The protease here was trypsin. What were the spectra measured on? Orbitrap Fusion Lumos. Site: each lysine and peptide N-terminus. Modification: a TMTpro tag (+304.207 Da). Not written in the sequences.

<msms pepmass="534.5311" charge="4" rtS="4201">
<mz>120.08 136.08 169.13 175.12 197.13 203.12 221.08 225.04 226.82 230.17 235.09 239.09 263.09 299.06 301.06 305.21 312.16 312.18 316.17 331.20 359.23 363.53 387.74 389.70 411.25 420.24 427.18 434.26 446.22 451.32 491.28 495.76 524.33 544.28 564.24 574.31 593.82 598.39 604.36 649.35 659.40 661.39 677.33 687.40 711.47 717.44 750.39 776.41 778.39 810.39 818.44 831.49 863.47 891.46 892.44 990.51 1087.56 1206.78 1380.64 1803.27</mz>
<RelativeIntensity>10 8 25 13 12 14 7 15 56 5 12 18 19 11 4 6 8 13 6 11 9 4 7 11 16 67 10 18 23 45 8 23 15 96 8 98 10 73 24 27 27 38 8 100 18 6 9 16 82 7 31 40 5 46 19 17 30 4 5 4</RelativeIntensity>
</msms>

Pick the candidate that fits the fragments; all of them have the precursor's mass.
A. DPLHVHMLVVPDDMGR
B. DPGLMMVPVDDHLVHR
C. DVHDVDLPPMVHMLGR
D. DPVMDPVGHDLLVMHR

Candidate B: DPGLMMVPVDDHLVHR. Matched b and y ions per candidate: 2 for A, 17 for B, 2 for C and 3 for D.

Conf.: almost certain
Peak annotations:
  687.40 b4
  574.31 b3
  544.28 y9^2
  420.24 b1
  661.39 y5
  818.44 b5
  1087.56 y9
  659.40 a4
  169.13 int(VP-CO)
  446.22 y7^2
  495.76 y8^2
  263.09 int(MM)
  990.51 y8
  776.41 y6
  411.25 y3
  524.33 y4
  312.18 y2
  175.12 y1
  235.09 int(MM-CO)
  197.13 int(VP)
  331.20 y5^2
  593.82 y10^2
  427.18 int(PVDD)
  677.33 int(PVDDHL)
  564.24 int(PVDDH)
  312.16 int(PVD)
  305.21 cleaved tag